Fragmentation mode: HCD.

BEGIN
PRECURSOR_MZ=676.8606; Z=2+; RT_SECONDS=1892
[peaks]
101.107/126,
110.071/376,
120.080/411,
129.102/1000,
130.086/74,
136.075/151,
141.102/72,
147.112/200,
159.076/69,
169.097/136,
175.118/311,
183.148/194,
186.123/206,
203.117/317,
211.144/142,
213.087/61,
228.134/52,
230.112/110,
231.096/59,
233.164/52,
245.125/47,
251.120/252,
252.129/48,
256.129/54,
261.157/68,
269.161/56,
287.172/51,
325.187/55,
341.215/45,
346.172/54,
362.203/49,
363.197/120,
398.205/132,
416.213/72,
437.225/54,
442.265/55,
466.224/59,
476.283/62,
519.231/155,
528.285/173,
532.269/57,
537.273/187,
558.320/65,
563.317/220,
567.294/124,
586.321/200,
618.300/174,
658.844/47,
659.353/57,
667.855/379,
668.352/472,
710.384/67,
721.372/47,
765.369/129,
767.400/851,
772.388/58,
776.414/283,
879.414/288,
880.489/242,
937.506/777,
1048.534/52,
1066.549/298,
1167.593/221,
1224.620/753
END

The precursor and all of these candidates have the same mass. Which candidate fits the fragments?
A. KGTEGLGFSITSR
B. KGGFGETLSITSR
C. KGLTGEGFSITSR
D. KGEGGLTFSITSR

KGTEGLGFSITSR, listed as A. Matching the b and y ions to the spectrum gives 15 for A, 7 for B, 10 for C and 8 for D.

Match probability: 99%
Peak annotations: y7 = 767.400; y9 = 937.506; y12 = 1224.620; p-17^2+ = 668.352; Imm-F = 120.080; p-18^2+ = 667.855; y1 = 175.118; y10 = 1066.549; y8 = 880.489; y11 = 1167.593; y5 = 563.317; b2 = 186.123; b6 = 586.321; b2-17 = 169.097; b4-18 = 398.205; a1 = 101.107; y3 = 363.197; b4 = 416.213; internal GT = 159.076; y6 = 710.384; a6 = 558.320; y4 = 476.283; internal TE-18 = 213.087; internal TE = 231.096; b8-18 = 772.388; b3-18 = 269.161; y3-17 = 346.172; y10-18 = 1048.534; internal GLG = 228.134; b3 = 287.172; y2-17 = 245.125